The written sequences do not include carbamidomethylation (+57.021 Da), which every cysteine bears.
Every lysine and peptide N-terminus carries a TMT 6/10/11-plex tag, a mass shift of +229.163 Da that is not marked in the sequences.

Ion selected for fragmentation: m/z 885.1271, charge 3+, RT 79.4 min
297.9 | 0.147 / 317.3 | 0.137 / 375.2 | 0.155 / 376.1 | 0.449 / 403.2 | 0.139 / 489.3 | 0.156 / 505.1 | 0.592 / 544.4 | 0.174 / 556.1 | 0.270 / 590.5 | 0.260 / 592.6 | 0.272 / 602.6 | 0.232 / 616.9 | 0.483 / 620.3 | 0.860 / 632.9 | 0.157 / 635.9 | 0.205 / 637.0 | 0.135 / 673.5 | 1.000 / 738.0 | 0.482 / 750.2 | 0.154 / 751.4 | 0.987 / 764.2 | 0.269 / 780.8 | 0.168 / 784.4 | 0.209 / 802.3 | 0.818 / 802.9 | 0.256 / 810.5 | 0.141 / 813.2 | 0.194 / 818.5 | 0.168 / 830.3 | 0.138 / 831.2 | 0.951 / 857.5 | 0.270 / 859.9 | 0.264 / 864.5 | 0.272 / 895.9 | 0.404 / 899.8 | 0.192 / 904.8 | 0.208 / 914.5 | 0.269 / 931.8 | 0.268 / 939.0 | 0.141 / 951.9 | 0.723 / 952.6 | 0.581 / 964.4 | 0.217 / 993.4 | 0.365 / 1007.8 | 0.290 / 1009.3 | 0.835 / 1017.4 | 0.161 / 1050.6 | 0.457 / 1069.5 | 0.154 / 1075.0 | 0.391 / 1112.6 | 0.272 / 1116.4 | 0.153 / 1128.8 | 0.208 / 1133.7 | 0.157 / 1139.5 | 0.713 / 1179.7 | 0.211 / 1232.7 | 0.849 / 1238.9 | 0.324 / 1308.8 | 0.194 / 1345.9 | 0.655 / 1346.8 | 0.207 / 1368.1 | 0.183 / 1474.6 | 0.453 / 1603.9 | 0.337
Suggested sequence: VINDLFSDVLEEGELDMEK, probability 99%
Molecular formula: C111[13C]8H191N23[15N]2O40S; Matched intensity: 63%; Cleavages seen: 13 of 18; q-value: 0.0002; Protein: Anillin (ANLN, Q9NQW6); Position in protein: 564-582; Taxon: Homo sapiens; Observed mass: 2652.359 Da; Residues whose order the peaks leave open: V1-L5, F6-S7
Fragment ions:
297.9 | 0.147 [?] / 317.3 | 0.137 [?] / 375.2 | 0.155 [?] / 376.1 | 0.449 [y_1] / 403.2 | 0.139 [?] / 489.3 | 0.156 [?] / 505.1 | 0.592 [y_2] / 544.4 | 0.174 [?] / 556.1 | 0.270 [?] / 590.5 | 0.260 [y_8^2] / 592.6 | 0.272 [?] / 602.6 | 0.232 [?] / 616.9 | 0.483 [b_9^2] / 620.3 | 0.860 [?] / 632.9 | 0.157 [?] / 635.9 | 0.205 [?] / 637.0 | 0.135 [?] / 673.5 | 1.000 [b_10^2] / 738.0 | 0.482 [b_11^2] / 750.2 | 0.154 [?] / 751.4 | 0.987 [y_4] / 764.2 | 0.269 [?] / 780.8 | 0.168 [?] / 784.4 | 0.209 [b_5] / 802.3 | 0.818 [b_12^2] / 802.9 | 0.256 [?] / 810.5 | 0.141 [?] / 813.2 | 0.194 [?] / 818.5 | 0.168 [y_12^2] / 830.3 | 0.138 [?] / 831.2 | 0.951 [b_13^2] / 857.5 | 0.270 [?] / 859.9 | 0.264 [?] / 864.5 | 0.272 [y_5] / 895.9 | 0.404 [b_14^2] / 899.8 | 0.192 [?] / 904.8 | 0.208 [?] / 914.5 | 0.269 [b_6-17] / 931.8 | 0.268 [?] / 939.0 | 0.141 [?] / 951.9 | 0.723 [b_15^2] / 952.6 | 0.581 [?] / 964.4 | 0.217 [?] / 993.4 | 0.365 [y_6] / 1007.8 | 0.290 [?] / 1009.3 | 0.835 [b_16^2] / 1017.4 | 0.161 [?] / 1050.6 | 0.457 [y_7] / 1069.5 | 0.154 [?] / 1075.0 | 0.391 [b_17^2] / 1112.6 | 0.272 [?] / 1116.4 | 0.153 [?] / 1128.8 | 0.208 [?] / 1133.7 | 0.157 [b_8] / 1139.5 | 0.713 [b_18^2] / 1179.7 | 0.211 [y_8] / 1232.7 | 0.849 [b_9] / 1238.9 | 0.324 [?] / 1308.8 | 0.194 [y_9] / 1345.9 | 0.655 [b_10] / 1346.8 | 0.207 [b_10 M+1] / 1368.1 | 0.183 [?] / 1474.6 | 0.453 [b_11] / 1603.9 | 0.337 [b_12]

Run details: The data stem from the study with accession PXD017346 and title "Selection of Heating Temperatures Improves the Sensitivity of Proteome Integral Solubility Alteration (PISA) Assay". The sample is from Homo sapiens. Proteins were cut into peptides with trypsin. The instrument in this experiment was Orbitrap Fusion; ions were fragmented by CID. Low-resolution MS/MS; allow 0.5 m/z on fragment masses.